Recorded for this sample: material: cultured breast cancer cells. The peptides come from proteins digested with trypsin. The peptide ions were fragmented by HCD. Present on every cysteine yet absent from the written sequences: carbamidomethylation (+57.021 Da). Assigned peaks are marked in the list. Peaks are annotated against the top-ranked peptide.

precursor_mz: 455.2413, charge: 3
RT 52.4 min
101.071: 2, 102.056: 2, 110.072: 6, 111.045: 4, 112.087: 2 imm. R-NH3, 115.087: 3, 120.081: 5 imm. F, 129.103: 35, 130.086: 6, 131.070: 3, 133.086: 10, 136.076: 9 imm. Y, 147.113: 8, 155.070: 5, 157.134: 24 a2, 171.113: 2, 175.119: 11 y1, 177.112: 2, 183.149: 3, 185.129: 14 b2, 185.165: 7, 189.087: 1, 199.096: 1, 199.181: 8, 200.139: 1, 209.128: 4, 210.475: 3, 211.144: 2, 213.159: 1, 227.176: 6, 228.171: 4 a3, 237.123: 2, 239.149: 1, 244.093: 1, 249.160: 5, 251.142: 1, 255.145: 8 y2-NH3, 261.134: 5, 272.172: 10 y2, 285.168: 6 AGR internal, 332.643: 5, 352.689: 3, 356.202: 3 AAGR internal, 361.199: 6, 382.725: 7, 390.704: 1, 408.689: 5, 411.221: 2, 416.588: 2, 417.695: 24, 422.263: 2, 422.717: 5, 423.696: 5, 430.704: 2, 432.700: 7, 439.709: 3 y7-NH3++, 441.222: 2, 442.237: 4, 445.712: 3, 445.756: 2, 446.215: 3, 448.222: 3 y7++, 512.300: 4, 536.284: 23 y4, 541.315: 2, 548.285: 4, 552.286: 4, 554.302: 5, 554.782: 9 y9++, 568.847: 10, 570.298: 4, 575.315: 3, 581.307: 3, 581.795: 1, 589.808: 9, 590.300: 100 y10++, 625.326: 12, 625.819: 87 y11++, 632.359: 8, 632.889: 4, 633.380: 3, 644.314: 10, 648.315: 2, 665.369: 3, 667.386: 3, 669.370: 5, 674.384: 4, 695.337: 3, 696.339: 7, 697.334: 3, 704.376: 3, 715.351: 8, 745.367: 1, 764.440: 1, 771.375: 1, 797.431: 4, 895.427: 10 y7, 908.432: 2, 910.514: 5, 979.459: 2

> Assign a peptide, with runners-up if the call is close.
LAAGRPFN[Deamidated]TYPR (0.99)

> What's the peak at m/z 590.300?
m/z 590.300 = y10++; the last 10 residues (AGRPFNTYPR), charge 2+.

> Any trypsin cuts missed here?
Missed sites: 0.